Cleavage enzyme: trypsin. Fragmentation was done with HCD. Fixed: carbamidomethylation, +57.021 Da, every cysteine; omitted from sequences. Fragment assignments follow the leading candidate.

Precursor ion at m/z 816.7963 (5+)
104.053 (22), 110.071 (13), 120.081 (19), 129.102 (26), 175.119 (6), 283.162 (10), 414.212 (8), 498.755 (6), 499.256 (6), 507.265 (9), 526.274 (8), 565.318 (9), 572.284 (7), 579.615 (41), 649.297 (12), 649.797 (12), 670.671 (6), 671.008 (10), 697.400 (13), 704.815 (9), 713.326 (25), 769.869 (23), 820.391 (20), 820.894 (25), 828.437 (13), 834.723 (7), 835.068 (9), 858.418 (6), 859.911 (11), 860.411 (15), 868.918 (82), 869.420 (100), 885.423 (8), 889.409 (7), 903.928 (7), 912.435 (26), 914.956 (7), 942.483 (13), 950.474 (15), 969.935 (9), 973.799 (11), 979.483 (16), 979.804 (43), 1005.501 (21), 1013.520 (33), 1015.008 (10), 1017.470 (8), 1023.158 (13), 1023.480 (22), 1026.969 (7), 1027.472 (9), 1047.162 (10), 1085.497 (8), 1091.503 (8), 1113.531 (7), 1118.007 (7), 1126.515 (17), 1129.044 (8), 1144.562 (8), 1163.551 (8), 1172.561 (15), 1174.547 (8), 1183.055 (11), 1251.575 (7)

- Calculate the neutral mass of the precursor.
  4078.945 Da [(m/z − 1.00728) × 5].

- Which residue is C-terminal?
  It is arginine (R).

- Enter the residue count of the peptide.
  A total of 35 residues.

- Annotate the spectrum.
  175.119: y1; 565.318: y4; 283.162: y4^2+; 649.297: y10^2+; 713.326: y11^2+; 769.869: y12^2+; 820.391: y13^2+; 868.918: y14^2+; 579.615: y14^3+; 912.435: y15^2+; 1026.969: y17^2+; 1126.515: y19^2+; 1183.055: y20^2+; 1251.575: y21^2+; 834.723: y21^3+; 697.400: b6; 828.437: b7; 942.483: b8; 1013.520: b9; 507.265: b9^2+; 1144.562: b10; 858.418: b15^2+; 914.956: b16^2+; 950.474: b17^2+; 1129.044: b20^2+; 1172.561: b21^2+; 704.815: y11-NH3^2+; 859.911: y14-H2O^2+; 860.411: y14-NH3^2+; 903.928: y15-NH3^2+; 1118.007: y19-NH3^2+; 1174.547: y20-NH3^2+; 498.755: b9-NH3^2+; 1005.501: b18-H2O^2+; 1163.551: b21-H2O^2+; 414.212: internal LYH; 104.053: imm M; 110.071: imm H; 120.081: imm F; 499.256: b9-NH3^2+ M+1; 649.797: y10^2+ M+1; 820.894: y13^2+ M+1; 869.420: y14^2+ M+1; 1027.472: y17^2+ M+1

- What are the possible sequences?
  KPPLFNMNAMSALYHIAQNDSPTLQSNEWTDSFRR, probability 0.99

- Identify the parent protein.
  Serine/threonine-protein kinase TAO3 (TAOK3, Q9H2K8), residues 218 to 252.

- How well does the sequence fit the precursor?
  Taking 816.7956 as the calculated m/z, the error equals +0.8 ppm.